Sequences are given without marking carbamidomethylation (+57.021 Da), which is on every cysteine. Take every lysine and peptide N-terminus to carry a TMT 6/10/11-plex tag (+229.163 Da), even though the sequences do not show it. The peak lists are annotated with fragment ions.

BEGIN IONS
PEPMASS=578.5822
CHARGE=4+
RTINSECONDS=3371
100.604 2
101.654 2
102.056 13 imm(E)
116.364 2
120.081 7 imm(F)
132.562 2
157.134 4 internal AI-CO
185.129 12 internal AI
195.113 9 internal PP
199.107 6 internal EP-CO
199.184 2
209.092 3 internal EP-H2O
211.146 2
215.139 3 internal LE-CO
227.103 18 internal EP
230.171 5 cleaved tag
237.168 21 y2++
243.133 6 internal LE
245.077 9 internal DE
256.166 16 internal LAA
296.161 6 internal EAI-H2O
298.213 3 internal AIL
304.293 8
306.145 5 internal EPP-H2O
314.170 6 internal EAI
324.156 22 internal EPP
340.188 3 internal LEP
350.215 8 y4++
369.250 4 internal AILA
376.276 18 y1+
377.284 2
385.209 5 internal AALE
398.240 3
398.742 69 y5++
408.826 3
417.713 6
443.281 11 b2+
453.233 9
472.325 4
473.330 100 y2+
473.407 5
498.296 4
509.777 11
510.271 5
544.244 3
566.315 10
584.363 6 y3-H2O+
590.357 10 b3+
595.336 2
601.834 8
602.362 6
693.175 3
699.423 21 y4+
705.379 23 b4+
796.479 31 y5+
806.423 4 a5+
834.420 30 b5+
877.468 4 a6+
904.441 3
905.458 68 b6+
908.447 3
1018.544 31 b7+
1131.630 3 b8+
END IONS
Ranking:
1. NVFDEAILAALEPPEPK - 0.99
Mods: only the fixed ones; Molecular formula: C101[13C]8H173N21[15N]2O31; Matched intensity: 85%; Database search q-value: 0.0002; Organism: Rattus norvegicus; Residues the ladder does not order: N1-V2, A9-E12, P14-E15

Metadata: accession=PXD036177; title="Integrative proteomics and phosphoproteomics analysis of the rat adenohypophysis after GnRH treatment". Biological source: Rattus norvegicus. Sample details: material: adenohypophysis; multiplexed conditions: negative control and GnRH (gonadorelin) treated. The proteins underwent trypsin digestion. Instrument: Q Exactive HF, HCD.